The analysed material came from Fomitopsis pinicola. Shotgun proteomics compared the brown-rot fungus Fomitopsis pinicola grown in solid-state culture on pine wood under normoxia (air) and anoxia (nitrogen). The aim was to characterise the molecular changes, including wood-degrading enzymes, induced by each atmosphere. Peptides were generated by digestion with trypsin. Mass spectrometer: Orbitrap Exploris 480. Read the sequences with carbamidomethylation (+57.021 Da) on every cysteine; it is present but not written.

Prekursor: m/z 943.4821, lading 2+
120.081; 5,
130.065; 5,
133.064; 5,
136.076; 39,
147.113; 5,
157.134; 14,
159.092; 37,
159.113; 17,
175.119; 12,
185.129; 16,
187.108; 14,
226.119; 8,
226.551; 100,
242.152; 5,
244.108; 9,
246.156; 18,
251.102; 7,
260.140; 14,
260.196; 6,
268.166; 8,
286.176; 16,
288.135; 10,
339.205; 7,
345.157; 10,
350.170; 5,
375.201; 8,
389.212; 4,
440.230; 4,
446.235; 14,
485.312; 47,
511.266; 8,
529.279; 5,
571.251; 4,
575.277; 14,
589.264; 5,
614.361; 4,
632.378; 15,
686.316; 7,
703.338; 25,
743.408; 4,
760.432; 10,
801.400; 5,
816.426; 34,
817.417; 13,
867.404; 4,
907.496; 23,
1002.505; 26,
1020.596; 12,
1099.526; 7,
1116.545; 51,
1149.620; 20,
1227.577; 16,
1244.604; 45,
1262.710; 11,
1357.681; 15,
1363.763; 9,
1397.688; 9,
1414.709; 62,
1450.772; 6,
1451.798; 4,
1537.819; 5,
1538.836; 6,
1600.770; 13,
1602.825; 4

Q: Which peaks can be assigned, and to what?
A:
175.119	y1 +R
246.156	y2 +A
375.201	y3 +E
446.235	y4 +A
575.277	y5 +E
703.338	y6 +Q
816.426	y7 +L
1002.505	y8 +W
1116.545	y9 +N
1244.604	y10 +Q
1357.681	y11 +L
1414.709	y12 +G
185.129	b2 +AL
286.176	b3 +T
529.279	b5 +WG
686.316	y6-NH3
1099.526	y9-NH3
1227.577	y10-NH3
1397.688	y12-NH3
268.166	b3-H2O
511.266	b5-H2O
157.134	a2
242.152	internal LQ
244.108	internal WG
260.140	internal TW-CO
288.135	internal TW
345.157	internal TWG
159.092	Imm-W

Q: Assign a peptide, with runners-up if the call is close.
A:
1) ALTWGLQNWLQEAEAR (almost certain)
Probably co-isolated: SVYSSTLEIFQFPQIK, 2+, precursor 944.00. Ions: y1 147.113, b2 187.108, y2 260.196, b3 350.170, y4 485.312, y5 632.378, y6 760.432, y8 1020.596, y10 1262.710, y11 1363.763, y13 1537.819